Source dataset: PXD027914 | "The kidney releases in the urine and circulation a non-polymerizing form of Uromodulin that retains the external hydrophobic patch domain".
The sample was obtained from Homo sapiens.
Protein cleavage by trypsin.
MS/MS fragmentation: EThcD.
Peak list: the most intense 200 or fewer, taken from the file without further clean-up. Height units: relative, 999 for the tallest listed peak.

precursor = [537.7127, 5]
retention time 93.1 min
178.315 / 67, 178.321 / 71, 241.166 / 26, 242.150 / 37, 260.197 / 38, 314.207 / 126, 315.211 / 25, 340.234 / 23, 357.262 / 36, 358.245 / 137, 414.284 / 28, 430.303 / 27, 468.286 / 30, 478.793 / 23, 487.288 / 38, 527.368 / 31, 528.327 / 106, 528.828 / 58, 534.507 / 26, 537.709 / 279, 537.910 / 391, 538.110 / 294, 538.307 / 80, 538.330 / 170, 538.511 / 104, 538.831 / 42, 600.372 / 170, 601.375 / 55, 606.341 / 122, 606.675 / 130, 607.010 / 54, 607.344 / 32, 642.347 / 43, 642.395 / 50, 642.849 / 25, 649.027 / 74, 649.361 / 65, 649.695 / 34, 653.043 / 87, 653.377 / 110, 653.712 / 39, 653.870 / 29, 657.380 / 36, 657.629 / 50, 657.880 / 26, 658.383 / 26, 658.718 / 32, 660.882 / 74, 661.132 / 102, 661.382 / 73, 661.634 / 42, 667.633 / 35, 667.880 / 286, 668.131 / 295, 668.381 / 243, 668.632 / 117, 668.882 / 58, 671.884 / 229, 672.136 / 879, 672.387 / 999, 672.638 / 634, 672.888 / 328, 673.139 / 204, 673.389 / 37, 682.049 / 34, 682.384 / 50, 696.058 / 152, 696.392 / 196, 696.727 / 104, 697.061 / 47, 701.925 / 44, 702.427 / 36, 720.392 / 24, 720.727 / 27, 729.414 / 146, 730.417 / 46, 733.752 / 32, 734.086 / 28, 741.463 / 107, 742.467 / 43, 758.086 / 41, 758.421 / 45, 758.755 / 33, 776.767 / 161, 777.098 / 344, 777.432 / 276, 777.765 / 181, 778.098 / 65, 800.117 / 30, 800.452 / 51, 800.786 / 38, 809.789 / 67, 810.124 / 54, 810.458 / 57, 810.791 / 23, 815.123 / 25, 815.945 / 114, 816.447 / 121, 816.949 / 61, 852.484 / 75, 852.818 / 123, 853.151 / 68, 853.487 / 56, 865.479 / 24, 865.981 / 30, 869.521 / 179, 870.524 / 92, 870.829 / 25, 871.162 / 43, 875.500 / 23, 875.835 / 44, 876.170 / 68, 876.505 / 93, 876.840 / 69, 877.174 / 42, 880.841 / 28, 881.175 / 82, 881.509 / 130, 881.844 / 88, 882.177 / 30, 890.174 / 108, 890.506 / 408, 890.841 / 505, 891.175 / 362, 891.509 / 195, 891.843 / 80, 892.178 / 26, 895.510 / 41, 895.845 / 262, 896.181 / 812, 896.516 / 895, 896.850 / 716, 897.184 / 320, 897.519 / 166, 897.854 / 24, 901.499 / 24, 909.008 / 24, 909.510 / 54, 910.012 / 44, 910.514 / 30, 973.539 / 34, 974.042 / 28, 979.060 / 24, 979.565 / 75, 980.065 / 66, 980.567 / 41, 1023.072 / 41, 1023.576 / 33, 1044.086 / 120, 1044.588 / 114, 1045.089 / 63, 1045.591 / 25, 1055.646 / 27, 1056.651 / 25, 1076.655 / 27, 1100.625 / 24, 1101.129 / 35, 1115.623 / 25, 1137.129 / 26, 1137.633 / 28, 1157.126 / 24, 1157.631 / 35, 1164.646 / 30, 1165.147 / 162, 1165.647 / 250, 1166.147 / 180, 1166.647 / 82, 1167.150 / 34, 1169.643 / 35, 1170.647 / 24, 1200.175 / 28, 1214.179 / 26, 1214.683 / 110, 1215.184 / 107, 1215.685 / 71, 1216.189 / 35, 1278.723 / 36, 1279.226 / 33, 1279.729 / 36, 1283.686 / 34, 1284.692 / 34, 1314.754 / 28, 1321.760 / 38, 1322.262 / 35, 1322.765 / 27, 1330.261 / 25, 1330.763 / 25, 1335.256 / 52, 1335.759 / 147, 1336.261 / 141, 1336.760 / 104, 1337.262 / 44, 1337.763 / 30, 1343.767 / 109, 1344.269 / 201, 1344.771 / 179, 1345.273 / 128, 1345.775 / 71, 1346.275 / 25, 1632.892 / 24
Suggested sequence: QLVEIEKVVLHPNYHQVDIGLIK (strong, 90%)
Modifications: none
Monoisotopic mass: 2683.5061 Da
Backbone bonds with an ion: 18 of 22
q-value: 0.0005
Order not fixed by the main ion series: K7-V8, L10-P12, Y14-H15
Marked peaks:
m/z 260.197: y2
m/z 430.303: y4
m/z 815.123: y21³⁺
m/z 1278.723: y22²⁺
m/z 357.262: z3
m/z 414.284: z4
m/z 527.368: z5
m/z 642.395: z6
m/z 741.463: z7
m/z 869.521: z8
m/z 1169.643: z10
m/z 1283.686: z11
m/z 642.347: z11²⁺
m/z 815.945: z14²⁺
m/z 865.479: z15²⁺
m/z 979.060: z17²⁺
m/z 653.043: z17³⁺
m/z 696.058: z18³⁺
m/z 733.752: z19³⁺
m/z 1164.646: z20²⁺
m/z 776.767: z20³⁺
m/z 1214.179: z21²⁺
m/z 809.789: z21³⁺
m/z 242.150: b2
m/z 358.245: c3
m/z 487.288: c4
m/z 600.372: c5
m/z 729.414: c6
m/z 478.793: c8²⁺
m/z 1055.646: c9
m/z 528.327: c9²⁺
m/z 701.925: c12²⁺
m/z 468.286: c12³⁺
m/z 909.008: c15²⁺
m/z 606.341: c15³⁺
m/z 649.027: c16³⁺
m/z 682.049: c17³⁺
m/z 720.392: c18³⁺
m/z 758.086: c19³⁺
m/z 1165.147: c20²⁺
m/z 777.098: c20³⁺
m/z 852.484: c22³⁺
m/z 742.467: z7+H
m/z 870.524: z8+H
m/z 1170.647: z10+H
m/z 1284.692: z11+H
m/z 537.709: prec⁵⁺
m/z 671.884: prec⁴⁺
m/z 895.510: prec³⁺
m/z 528.828: c9²⁺ 13C
m/z 537.910: prec⁵⁺ 13C
m/z 538.110: prec⁵⁺ 13C2
m/z 538.307: prec⁵⁺ 13C3
m/z 601.375: c5 13C
m/z 606.675: c15³⁺ 13C
m/z 607.010: c15³⁺ 13C2
m/z 607.344: c15³⁺ 13C3
m/z 642.849: z11²⁺ 13C
m/z 649.361: c16³⁺ 13C
m/z 649.695: c16³⁺ 13C2
m/z 653.377: z17³⁺ 13C
m/z 653.712: z17³⁺ 13C2
m/z 682.384: c17³⁺ 13C
m/z 696.392: z18³⁺ 13C
m/z 696.727: z18³⁺ 13C2
m/z 697.061: z18³⁺ 13C3
m/z 702.427: c12²⁺ 13C
m/z 720.727: c18³⁺ 13C
m/z 730.417: c6 13C
m/z 734.086: z19³⁺ 13C
m/z 758.421: c19³⁺ 13C
m/z 758.755: c19³⁺ 13C2
m/z 777.432: c20³⁺ 13C
m/z 777.765: c20³⁺ 13C2
m/z 778.098: c20³⁺ 13C3
m/z 810.124: z21³⁺ 13C
m/z 810.458: z21³⁺ 13C2
m/z 810.791: z21³⁺ 13C3
m/z 816.447: z14²⁺ 13C
m/z 816.949: z14²⁺ 13C2
m/z 852.818: c22³⁺ 13C
m/z 853.151: c22³⁺ 13C2
m/z 853.487: c22³⁺ 13C3
m/z 865.981: z15²⁺ 13C
m/z 1056.651: c9 13C
m/z 1165.647: c20²⁺ 13C
m/z 1166.147: c20²⁺ 13C2
m/z 1166.647: c20²⁺ 13C3
m/z 1279.226: y22²⁺ 13C
m/z 1279.729: y22²⁺ 13C2